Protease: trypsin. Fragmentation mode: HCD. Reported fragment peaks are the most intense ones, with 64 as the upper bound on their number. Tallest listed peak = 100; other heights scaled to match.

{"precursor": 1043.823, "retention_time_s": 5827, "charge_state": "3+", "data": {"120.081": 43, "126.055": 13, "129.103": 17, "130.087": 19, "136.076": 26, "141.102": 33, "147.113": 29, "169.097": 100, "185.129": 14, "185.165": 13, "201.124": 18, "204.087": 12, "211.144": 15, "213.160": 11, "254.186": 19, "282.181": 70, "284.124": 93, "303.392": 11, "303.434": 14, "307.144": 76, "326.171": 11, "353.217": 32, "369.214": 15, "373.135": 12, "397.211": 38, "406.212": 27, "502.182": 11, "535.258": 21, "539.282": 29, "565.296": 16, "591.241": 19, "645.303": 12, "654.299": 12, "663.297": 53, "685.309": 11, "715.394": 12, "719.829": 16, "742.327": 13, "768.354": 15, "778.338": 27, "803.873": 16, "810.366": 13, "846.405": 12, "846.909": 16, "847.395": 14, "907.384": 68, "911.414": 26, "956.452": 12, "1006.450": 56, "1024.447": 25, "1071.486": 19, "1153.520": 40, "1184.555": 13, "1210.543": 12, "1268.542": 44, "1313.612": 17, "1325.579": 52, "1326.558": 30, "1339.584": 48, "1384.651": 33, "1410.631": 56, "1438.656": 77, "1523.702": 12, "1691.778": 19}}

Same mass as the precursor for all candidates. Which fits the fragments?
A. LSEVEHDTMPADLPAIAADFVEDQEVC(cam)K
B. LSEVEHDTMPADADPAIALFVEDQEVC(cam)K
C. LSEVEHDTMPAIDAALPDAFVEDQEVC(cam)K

(A)
Matched b and y ions stand at 24 for A, 14 for B and 18 for C.

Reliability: 95%
What each peak is:
120.081  Imm-F
129.103  y1-H2O
130.087  y1-NH3
141.102  internal PA-CO
147.113  y1
169.097  internal PA
185.129  internal AI
201.124  b2
211.144  internal LP
282.181  internal LPA
284.124  internal PAD
307.144  y2
326.171  internal DLP
353.217  internal PAIA
373.135  internal EDQ
397.211  internal PADL
406.212  y3
502.182  internal EDQE
535.258  y4
539.282  internal PAIAAD
565.296  internal PADLPA
645.303  y5-H2O
663.297  b12++
719.829  b13++
768.354  b14++
778.338  y6
803.873  b15++
810.366  b7
846.405  y15++
846.909  y15++ isotope
907.384  y7
911.414  b8
1006.450  y8
1024.447  b9-H2O
1153.520  y9
1210.543  b11
1268.542  y10
1325.579  b12
1339.584  y11
1410.631  y12
1438.656  b13
1523.702  y13
1691.778  y15